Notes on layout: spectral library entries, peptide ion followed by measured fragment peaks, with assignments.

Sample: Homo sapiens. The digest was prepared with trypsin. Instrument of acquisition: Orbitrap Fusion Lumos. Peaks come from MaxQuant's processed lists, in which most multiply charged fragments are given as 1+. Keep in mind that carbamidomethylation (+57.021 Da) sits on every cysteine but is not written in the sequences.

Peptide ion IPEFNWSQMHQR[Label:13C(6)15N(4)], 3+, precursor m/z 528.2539
110.07	3	imm(H)
120.08	7	imm(F)
129.10	8	?
130.07	5	?
130.09	2	?
136.08	4	?
142.11	2	?
143.12	2	?
147.11	3	?
155.13	2	?
159.09	4	imm(W)
169.13	2	?
170.06	2	?
172.12	5	?
173.13	4	?
183.15	3	a2
185.13	3	y1
197.13	4	?
199.11	6	?
199.18	8	?
201.12	18	?
207.11	4	?
211.14	2	b2
212.10	1	?
215.14	5	?
217.14	27	?
219.13	4	?
227.10	8	?
227.18	5	?
229.12	4	?
244.17	4	?
245.13	3	?
262.14	2	?
284.16	2	?
288.20	2	?
313.19	6	y2
331.20	2	?
332.20	3	?
374.17	3	int PEF
380.15	3	?
406.74	2	?
415.16	2	?
415.20	2	?
429.25	2	?
438.75	2	?
450.25	9	y3
466.74	2	?
492.23	8	?
500.21	2	?
502.30	2	?
510.31	4	?
518.79	4	?
519.28	2	?
519.78	2	?
536.32	3	?
577.26	2	?
578.30	2	?
581.29	9	y4
594.28	7	?
603.31	2	?
605.32	2	?
606.32	3	?
608.78	2	?
612.80	2	?
613.78	3	y9-NH3^2
616.34	2	?
633.37	14	?
669.76	2	?
674.30	2	int PEFNW
692.32	2	y5-NH3
696.36	2	?
709.35	8	y5
722.37	10	?
730.39	7	?
747.44	2	?
779.37	2	?
796.38	14	y6
809.40	17	?
810.41	52	?
816.47	2	?
827.45	2	?
829.46	19	?
917.52	2	?
922.49	2	?
923.49	11	?
927.50	2	?
982.46	7	y7
1005.53	6	?
1096.50	6	y8
1104.59	4	?
1233.64	8	?
1243.57	25	y9
1339.61	9	?
1348.67	15	?
1354.60	8	y10-H2O
1372.61	16	y10
1452.64	16	y11-NH3
1469.67	100	y11
1583.77	6	?
1584.21	6	?
Match confidence: 0.99